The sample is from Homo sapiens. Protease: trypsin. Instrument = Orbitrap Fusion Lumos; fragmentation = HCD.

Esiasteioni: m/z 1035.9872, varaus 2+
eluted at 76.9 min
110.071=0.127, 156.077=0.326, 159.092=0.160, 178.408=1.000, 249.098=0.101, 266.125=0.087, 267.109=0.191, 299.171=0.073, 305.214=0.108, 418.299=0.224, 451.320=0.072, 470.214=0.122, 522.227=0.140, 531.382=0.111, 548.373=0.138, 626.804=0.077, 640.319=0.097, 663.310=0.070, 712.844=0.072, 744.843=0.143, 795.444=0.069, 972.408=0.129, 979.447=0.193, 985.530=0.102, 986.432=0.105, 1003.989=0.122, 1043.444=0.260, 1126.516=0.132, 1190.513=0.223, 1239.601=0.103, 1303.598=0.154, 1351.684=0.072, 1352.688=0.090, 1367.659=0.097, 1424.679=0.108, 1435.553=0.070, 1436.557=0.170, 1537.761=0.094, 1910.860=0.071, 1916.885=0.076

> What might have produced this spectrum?
(+304.21)-C(+57.02)M(+15.99)DSSAAFLQGLWQH (0.99)

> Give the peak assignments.
110.071 (imm(H)), 156.077 (y(1)), 159.092 (imm(W)), 266.125 (y(2)-H2O), 267.109 (y(2)-NH3), 299.171 (int(LQG)), 305.214 (whole tag), 470.214 (y(3)), 640.319 (y(5)), 663.310 (b(3)-CH4SO), 972.408 (b(6)), 979.447 (b(7)-CH4SO), 1003.989 (prec-CH4SO^2+), 1043.444 (b(7)), 1126.516 (b(8)-CH4SO), 1190.513 (b(8)), 1239.601 (b(9)-CH4SO), 1303.598 (b(9)), 1367.659 (b(10)-CH4SO), 1424.679 (b(11)-CH4SO), 1537.761 (b(12)-CH4SO)

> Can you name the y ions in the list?
y1, y3 and y5.

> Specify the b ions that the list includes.
b6, b7, b8 and b9.

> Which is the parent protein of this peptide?
Multiple inositol polyphosphate phosphatase 1 (MINPP1, Q9UNW1), residues 187 to 201.

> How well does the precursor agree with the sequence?
By calculation the m/z is 1035.9885, which means an error of -1.2 ppm.